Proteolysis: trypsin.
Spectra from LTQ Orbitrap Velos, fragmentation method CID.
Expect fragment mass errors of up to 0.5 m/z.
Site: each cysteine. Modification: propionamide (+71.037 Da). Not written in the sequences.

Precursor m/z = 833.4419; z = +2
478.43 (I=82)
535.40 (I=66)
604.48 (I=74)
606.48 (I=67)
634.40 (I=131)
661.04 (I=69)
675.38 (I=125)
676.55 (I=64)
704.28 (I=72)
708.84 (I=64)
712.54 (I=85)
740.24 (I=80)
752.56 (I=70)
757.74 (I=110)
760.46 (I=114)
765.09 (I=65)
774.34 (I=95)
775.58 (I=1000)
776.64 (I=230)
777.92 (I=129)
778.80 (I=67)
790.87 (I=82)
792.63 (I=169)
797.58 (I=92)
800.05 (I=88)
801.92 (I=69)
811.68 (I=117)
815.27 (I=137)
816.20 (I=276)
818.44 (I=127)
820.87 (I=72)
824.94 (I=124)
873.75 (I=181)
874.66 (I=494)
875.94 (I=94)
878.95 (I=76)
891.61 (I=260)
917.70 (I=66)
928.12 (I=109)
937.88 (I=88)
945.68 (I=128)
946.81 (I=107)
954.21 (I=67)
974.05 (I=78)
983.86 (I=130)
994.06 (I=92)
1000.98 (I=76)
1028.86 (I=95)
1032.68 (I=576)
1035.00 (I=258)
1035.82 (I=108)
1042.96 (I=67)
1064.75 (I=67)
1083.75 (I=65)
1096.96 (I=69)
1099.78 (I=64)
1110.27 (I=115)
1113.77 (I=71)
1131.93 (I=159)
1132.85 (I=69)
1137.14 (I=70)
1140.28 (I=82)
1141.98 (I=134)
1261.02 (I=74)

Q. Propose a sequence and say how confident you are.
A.
- IEYEVSAVPTVLAM(ox)K - near certain

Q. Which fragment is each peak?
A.
y7 775.58
y10 1032.68
y8 874.66
b8 891.61
y7 M+1 776.64
b7 792.63
b5 634.40
y9 945.68
y13(2+) 712.54
y4 478.43
y11-H2O 1113.77
a5 606.48
b4 535.40

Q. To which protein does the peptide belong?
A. Thioredoxin, mitochondrial (TXN2, Q99757), residues 126 to 140.

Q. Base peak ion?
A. For m/z 775.58, the assignment is y7: the last 7 residues (PTVLAMK), charge 1+.

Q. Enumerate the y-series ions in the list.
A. y4, y7, y8, y9, y10 and y13.